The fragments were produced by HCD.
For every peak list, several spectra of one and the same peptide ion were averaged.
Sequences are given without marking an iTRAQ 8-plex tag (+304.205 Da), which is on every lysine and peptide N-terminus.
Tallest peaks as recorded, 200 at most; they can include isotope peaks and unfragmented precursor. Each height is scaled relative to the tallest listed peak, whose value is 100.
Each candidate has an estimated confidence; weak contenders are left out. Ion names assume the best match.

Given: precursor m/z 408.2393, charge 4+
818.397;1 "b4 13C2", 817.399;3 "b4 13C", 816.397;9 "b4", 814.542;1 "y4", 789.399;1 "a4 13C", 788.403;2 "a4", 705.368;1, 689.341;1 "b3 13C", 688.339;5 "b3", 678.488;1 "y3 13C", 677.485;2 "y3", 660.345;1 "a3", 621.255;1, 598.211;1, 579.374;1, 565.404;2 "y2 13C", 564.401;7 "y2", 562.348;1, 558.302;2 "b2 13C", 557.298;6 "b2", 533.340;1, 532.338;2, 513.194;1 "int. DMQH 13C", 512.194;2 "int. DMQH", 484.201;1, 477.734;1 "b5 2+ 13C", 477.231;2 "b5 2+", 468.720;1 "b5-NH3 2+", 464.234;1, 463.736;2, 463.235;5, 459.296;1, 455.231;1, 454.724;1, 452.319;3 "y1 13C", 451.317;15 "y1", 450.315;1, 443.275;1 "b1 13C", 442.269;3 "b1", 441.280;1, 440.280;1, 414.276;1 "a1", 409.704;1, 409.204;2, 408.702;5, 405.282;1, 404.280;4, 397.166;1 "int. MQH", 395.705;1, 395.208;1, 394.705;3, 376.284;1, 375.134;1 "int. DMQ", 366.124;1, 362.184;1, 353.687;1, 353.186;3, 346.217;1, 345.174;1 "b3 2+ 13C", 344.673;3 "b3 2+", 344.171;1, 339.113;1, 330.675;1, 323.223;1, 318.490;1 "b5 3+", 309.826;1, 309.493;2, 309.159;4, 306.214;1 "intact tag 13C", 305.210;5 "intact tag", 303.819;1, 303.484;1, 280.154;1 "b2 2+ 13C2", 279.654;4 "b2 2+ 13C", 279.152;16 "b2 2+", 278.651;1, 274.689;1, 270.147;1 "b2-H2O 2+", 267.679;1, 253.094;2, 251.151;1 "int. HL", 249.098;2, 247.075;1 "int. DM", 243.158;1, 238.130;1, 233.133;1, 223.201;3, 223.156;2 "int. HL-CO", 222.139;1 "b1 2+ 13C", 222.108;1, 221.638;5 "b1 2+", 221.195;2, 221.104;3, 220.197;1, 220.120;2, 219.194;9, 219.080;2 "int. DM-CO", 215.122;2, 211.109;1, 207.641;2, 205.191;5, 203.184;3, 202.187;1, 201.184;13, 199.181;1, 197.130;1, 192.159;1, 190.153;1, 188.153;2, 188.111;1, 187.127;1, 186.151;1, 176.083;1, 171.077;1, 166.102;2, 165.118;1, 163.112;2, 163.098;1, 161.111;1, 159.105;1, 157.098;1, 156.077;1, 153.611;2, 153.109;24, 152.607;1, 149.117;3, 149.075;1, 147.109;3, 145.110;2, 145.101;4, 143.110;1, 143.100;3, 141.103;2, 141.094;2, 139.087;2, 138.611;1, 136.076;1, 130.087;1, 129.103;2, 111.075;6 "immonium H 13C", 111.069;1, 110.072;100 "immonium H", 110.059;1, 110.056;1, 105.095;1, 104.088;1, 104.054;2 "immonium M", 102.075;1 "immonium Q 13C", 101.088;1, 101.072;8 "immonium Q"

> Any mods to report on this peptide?
The answer is no.

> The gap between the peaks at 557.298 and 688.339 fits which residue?
Delta = 131.041; match: methionine (M) (residue mass 131.040).

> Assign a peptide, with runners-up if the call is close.
HDMQHLLK (prob. 99%)

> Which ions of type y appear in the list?
y1, y2, y3 and y4.